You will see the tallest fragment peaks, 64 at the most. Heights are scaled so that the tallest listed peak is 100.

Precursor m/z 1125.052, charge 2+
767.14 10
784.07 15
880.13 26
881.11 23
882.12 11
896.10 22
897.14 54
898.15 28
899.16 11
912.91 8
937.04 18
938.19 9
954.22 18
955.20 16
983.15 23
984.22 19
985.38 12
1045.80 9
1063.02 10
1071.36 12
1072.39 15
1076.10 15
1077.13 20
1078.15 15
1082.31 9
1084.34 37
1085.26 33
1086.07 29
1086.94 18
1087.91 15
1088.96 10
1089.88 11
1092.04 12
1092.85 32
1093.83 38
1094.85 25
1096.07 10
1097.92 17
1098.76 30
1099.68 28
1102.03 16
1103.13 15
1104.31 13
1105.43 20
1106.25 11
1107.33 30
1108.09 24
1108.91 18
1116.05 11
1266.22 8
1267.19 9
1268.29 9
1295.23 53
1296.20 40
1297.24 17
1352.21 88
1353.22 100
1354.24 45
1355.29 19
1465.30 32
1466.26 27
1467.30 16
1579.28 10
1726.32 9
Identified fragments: 896.10 y8 | 983.15 y9 | 1295.23 y12 | 1352.21 y13 | 1465.30 y14 | 784.07 b6 | 897.14 b7 | 954.22 b8 | 1266.22 b11 | 1353.22 b12 | 880.13 b7-NH3 | 937.04 b8-NH3 | 898.15 b7 isotope | 938.19 b8-NH3 isotope | 1296.20 y12 isotope | 1354.24 b12 isotope | 1466.26 y14 isotope
Sequence: YFNVM[Oxidation]ILGPSQSPYEGGVFK - 90%
Calculated mass: 2248.0874 Da
Order not fixed by the main ion series: Y1-I6, P9-Q11, P13-K20

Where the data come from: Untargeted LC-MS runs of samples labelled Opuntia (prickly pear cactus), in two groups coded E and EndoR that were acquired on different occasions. The protease used was trypsin. Fragmentation technique: CID. Fragment m/z values are accurate only to about 0.5.